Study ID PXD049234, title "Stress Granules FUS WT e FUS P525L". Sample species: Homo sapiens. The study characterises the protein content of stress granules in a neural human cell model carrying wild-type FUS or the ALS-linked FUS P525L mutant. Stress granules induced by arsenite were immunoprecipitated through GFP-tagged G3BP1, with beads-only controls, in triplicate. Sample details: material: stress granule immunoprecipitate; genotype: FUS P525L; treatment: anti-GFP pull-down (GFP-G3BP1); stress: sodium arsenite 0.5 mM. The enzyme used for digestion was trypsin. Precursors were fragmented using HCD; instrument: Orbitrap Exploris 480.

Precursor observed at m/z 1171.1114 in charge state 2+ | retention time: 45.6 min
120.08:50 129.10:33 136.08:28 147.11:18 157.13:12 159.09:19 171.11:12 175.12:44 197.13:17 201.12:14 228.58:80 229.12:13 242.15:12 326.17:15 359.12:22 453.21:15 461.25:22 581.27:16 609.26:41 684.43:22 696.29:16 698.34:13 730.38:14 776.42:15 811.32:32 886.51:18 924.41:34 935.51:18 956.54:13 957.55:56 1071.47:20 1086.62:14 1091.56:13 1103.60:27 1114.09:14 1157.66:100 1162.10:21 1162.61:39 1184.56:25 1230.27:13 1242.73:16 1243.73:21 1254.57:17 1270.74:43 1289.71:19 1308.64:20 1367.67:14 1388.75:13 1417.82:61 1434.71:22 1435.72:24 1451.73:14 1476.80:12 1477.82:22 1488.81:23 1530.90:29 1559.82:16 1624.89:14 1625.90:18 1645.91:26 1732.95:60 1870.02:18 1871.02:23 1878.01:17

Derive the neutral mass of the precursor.
With 1.00728 as the proton mass, (m/z − 1.00728) × 2 = 2340.208 Da.

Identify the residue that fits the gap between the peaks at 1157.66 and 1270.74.
The residue matching the gap of 113.08 is leucine or isoleucine (L/I), residue mass 113.08.

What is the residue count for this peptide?
Residue count: 23.

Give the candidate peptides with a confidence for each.
1) DGADIHSDLFISIAQALLGGTAR (prob. 99%)

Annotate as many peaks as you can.
120.08 imm. F | 171.11 LG internal | 175.12 y1 | 201.12 IS internal | 229.12 DI internal | 359.12 b4 | 453.21 DIHS internal | 461.25 y5 | 581.27 a6 | 609.26 b6 | 696.29 b7 | 811.32 b8 | 886.51 y9 | 924.41 b9 | 935.51 y18²⁺ | 957.55 y10 | 1071.47 b10 | 1157.66 y12 | 1162.10 precursor-H2O²⁺ | 1162.61 precursor-NH3²⁺ | 1184.56 b11 | 1270.74 y13 | 1417.82 y14 | 1530.90 y15 | 1645.91 y16 | 1732.95 y17 | 1870.02 y18 | 1871.02 y18 13C

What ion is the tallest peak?
m/z 1157.66 is labelled y12, which refers to the last 12 residues (SIAQALLGGTAR), charge 1+.

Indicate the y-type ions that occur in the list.
y1, y5, y9, y10, y12, y13, y14, y15, y16, y17 and y18.

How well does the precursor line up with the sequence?
Since the calculated m/z is 1171.1110, the error works out to +0.4 ppm.

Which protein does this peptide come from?
DnaJ homolog subfamily A member 3, mitochondrial (DNAJA3, Q96EY1), residues 342 to 364.